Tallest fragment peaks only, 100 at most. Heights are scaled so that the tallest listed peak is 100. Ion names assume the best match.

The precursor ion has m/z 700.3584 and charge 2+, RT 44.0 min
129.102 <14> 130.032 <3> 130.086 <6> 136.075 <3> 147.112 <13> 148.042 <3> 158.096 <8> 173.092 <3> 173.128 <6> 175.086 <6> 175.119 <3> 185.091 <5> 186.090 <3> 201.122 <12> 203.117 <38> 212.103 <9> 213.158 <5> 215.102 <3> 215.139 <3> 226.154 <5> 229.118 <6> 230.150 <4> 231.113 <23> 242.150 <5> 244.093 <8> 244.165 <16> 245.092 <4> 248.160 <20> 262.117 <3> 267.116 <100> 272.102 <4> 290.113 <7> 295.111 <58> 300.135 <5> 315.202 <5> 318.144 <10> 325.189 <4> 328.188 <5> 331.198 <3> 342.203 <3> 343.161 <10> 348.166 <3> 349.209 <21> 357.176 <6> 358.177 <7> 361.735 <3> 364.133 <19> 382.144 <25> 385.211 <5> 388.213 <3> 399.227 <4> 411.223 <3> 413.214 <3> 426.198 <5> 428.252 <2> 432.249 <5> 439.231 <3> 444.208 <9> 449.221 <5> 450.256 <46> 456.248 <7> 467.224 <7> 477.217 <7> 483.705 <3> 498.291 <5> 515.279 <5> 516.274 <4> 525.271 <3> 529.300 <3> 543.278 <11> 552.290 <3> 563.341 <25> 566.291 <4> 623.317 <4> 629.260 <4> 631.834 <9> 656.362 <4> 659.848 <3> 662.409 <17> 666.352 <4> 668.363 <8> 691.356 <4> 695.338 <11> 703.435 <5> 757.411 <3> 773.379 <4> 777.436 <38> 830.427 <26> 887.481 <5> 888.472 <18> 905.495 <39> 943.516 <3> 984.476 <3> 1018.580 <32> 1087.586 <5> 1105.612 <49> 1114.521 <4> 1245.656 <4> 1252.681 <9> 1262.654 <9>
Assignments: 147.11 [y1], 248.16 [y2], 349.21 [y3], 450.26 [y4], 563.34 [y5], 662.41 [y6], 777.44 [y7], 905.50 [y8], 1018.58 [y9], 1105.61 [y10], 1252.68 [y11], 295.11 [b2], 382.14 [b3], 129.10 [y1-H2O], 130.09 [y1-NH3], 230.15 [y2-H2O], 331.20 [y3-H2O], 432.25 [y4-H2O], 887.48 [y8-H2O], 888.47 [y8-NH3], 231.11 [b2-CH4SO], 318.14 [b3-CH4SO], 364.13 [b3-H2O], 477.22 [b4-H2O], 773.38 [b7-CH4SO], 267.12 [a2], 668.36 [prec-CH4SO++], 691.36 [prec-H2O++], 173.13 [int(SL-CO)], 201.12 [int(SL)], 213.16 [int(VI)], 215.10 [int(DV)], 215.14 [int(IT)], 242.15 [int(LQ)], 244.09 [int(QD)], 328.19 [int(DVI)], 343.16 [int(QDV)], 357.18 [int(LQD)], 444.21 [int(SLQD)], 456.25 [int(LQDV)]
Best candidate: M(+15.99)FSLQDVITTTK
Posterior probability: 99%
Lower-ranked matches: none
Molecular formula: C61H102N14O21S
Mass error: -3.0 ppm
Backbone bonds with an ion: 11 of 11
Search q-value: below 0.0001
Source protein: Ergosterol biosynthetic protein 28 (ERG28, P40030)
Location: 1-12
Protein's organism: Saccharomyces cerevisiae
Precursor neutral mass: 1398.702 Da

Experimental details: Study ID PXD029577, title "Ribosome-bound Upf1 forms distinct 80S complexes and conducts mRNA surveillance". Taxonomy: Saccharomyces cerevisiae. Sample conditions: method: Orbitrap Fusion Lumos, C-terminal FLAG tag dataset. Enzymatic digestion was performed using trypsin.